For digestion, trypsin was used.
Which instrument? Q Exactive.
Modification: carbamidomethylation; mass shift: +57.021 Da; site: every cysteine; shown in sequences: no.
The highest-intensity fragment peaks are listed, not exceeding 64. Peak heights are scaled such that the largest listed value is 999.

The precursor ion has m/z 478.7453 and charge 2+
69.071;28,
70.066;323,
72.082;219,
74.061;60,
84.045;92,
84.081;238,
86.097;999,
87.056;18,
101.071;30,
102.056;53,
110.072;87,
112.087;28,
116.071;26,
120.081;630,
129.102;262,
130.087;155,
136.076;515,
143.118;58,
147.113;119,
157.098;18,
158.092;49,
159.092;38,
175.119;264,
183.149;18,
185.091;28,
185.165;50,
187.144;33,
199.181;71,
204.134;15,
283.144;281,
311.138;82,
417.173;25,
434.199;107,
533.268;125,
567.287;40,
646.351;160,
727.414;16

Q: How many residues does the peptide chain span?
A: Its length is 8 residues.

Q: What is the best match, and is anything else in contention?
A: FYLVGSDR
Confidence in the match: near certain, 98%

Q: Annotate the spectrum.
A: 175.119 = y1 +R | 434.199 = y4 +GSD | 533.268 = y5 +V | 646.351 = y6 +L | 311.138 = b2 +FY | 158.092 = y1-NH3 | 417.173 = y4-NH3 | 283.144 = a2 | 129.102 = internal VG-CO | 157.098 = internal VG | 72.082 = immonium V | 86.097 = immonium L/I | 112.087 = immonium R-NH3 | 120.081 = immonium F | 136.076 = immonium Y

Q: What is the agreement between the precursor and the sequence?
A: A theoretical m/z of 478.7454 puts the error at -0.3 ppm.

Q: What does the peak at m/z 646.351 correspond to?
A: mz=646.351; ion=y6; description=the last 6 residues (LVGSDR), charge 1+